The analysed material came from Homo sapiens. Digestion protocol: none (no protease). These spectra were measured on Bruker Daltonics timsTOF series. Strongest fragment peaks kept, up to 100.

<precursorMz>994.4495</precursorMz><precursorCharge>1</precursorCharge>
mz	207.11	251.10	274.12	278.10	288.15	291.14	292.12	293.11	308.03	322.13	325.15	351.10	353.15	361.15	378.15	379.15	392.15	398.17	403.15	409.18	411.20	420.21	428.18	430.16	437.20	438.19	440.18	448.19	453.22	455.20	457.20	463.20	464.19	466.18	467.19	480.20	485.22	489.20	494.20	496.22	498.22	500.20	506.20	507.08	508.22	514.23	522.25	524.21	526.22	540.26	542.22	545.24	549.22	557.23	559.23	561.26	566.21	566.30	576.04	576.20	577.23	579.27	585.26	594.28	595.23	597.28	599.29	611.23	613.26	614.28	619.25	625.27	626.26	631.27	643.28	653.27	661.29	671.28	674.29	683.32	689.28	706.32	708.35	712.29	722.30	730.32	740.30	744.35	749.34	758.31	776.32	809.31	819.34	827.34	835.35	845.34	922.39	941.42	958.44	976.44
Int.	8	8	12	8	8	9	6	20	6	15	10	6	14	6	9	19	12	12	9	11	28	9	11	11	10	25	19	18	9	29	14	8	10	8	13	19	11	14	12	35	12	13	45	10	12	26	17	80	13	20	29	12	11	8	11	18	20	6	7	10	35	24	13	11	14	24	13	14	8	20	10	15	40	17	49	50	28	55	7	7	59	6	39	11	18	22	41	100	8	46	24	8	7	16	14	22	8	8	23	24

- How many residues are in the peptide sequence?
  Length: 9 residues.

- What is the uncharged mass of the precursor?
  Mass (neutral) 993.442 Da, computed as (m/z − 1.00728) × 1.

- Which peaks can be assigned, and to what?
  {"y4": 453.22, "y5 +S": 540.26, "y6 +G": 597.28, "y7 +F": 744.35, "b2 +SY": 251.10, "b3 +F": 398.17, "b4 +G": 455.20, "b5 +S": 542.22, "b6 +F": 689.28, "b7 +S": 776.32, "y3-18": 288.15, "y5-18": 522.25, "y6-18": 579.27, "b5-18": 524.21, "b6-18": 671.28, "b7-18": 758.31, "b8-18": 845.34, "a5": 514.23, "a6": 661.29, "precursor-18": 976.44, "internal FGS-18": 274.12, "internal FGS": 292.12, "internal SFS": 322.13, "internal GSFS": 379.15}

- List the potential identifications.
  SYFGSFSSL
Probability correct: 99%